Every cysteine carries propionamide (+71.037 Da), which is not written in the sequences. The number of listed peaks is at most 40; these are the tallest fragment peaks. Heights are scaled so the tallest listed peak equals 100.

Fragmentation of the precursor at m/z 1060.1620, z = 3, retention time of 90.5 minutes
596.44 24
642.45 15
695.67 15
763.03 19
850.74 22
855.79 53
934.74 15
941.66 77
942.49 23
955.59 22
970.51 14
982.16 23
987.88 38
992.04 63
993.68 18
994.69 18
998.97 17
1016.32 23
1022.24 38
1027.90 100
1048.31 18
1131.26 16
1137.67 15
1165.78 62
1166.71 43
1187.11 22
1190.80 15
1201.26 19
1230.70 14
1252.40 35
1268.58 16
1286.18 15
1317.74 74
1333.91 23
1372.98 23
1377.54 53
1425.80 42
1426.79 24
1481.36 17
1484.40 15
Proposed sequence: ISQSEDEES(+79.97)IVGDGETKEPFLLVQYSAK, probability 80%
Observed mass: 3177.464 Da
Assigned peaks: 596.44 is y(5); 1165.78 is y(10); 855.79 is y(15) 2+; 941.66 is y(17) 2+; 1131.26 is y(20) 2+; 1317.74 is y(23) 2+; 1425.80 is y(25) 2+; 993.68 is y(26) 3+; 1481.36 is b(26) 2+; 982.16 is y(18)-H2O 2+; 1268.58 is y(23)-H3PO4 2+; 1484.40 is y(27)-H3PO4 2+; 1027.90 is precursor-H3PO4 3+; 1166.71 is y(10) iso1

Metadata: The origin of the sample is Homo sapiens. The sample: material: neurons. Enzymatic digestion was performed using trypsin. Instrument and fragmentation method: LTQ Orbitrap Velos, CID. MS2 resolution: low (0.5 m/z tolerance).